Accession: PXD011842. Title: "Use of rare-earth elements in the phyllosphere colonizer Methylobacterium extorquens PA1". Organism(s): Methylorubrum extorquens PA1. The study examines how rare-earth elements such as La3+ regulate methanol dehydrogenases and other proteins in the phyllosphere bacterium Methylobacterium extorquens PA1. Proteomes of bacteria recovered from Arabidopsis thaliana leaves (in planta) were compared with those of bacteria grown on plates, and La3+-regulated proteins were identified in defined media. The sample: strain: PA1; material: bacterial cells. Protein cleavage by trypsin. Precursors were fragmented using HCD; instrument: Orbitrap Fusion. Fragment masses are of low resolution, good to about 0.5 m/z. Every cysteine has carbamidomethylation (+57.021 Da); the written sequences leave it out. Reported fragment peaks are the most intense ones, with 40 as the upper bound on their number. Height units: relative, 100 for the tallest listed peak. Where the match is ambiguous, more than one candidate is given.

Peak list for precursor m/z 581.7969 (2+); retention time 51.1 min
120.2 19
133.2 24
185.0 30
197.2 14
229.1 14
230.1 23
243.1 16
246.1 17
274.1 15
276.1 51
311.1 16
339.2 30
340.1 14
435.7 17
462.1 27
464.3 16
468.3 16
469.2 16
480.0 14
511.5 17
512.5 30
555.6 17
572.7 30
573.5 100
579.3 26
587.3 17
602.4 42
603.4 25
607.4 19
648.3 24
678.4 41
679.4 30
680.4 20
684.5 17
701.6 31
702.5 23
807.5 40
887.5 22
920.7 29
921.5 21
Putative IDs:
#1 QNLEVDAFAR | very strong, 99%
Modified residues: none | Formula: C50H79N15O17 | Precursor mass error: +1.2 ppm | Cleavages seen: 6 of 9 | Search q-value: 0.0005 | Measured neutral mass: 1161.579 Da
Assignments: 120.2 imm F | 229.1 y2-NH3 | 243.1 b2 | 246.1 y2 | 339.2 b3-NH3 | 464.3 y4 | 468.3 b4-NH3 | 572.7 p-H2O²⁺ | 579.3 y5 | 678.4 y6 | 807.5 y7 | 920.7 y8